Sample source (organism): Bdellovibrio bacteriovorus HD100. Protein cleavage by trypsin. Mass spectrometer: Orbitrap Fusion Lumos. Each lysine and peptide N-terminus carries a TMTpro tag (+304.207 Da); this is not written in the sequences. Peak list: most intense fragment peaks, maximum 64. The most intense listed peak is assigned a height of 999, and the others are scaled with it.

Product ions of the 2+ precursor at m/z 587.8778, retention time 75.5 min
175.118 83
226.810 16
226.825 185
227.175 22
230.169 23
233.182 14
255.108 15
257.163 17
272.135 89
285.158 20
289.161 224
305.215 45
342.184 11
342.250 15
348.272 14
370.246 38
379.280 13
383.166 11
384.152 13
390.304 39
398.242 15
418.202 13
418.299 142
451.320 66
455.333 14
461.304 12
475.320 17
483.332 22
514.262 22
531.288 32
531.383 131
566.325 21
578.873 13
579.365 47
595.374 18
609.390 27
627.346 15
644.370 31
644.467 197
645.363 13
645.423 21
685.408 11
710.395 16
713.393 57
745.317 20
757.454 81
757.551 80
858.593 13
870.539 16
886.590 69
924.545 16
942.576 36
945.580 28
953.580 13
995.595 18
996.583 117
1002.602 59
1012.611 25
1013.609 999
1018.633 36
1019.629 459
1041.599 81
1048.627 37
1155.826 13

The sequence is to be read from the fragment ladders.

Neutral mass 1173.741 Da (precursor m/z 587.8778, 2+).

The y ions, taken from the C-terminus, build up from water plus a proton (19.018):
y1 175.118: +156.100 = R
y2 289.161: +114.043 = N
y3 418.202: +129.041 = E
y4 531.288: +113.086 = L/I
y5 644.370: +113.082 = L/I
y6 757.454: +113.084 = L/I
MH+ exceeds the last y ion by 417.29, corresponding to L/I with the terminal +304.21

b series, reading in from the N-terminus, initial value a proton (1.007):
b1 418.299: +417.292 = L/I with the terminal +304.21
b2 531.383: +113.084 = L/I
b3 644.467: +113.084 = L/I
b4 757.551: +113.084 = L/I
b5 886.590: +129.039 = E
Remainder from the last b ion to MH+ minus water: 270.15 = a gap (could be N + R, in either order)

The peptide comes out as LLILENR, calculated mass 1173.741 Da. Note that the steps do not separate L from I.

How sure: 0.95
Peak assignments:
  289.161 y2
  644.467 b3
  418.299 b1
  531.383 b2
  272.135 y2-NH3
  175.118 y1
  757.454 y6
  757.551 b4
  886.590 b5
  579.365 precursor-NH3++
  305.215 tag ion
  390.304 a1
  531.288 y4
  644.370 y5
  514.262 y4-NH3
  627.346 y5-NH3
  418.202 y3
  578.873 precursor-H2O++
  858.593 a5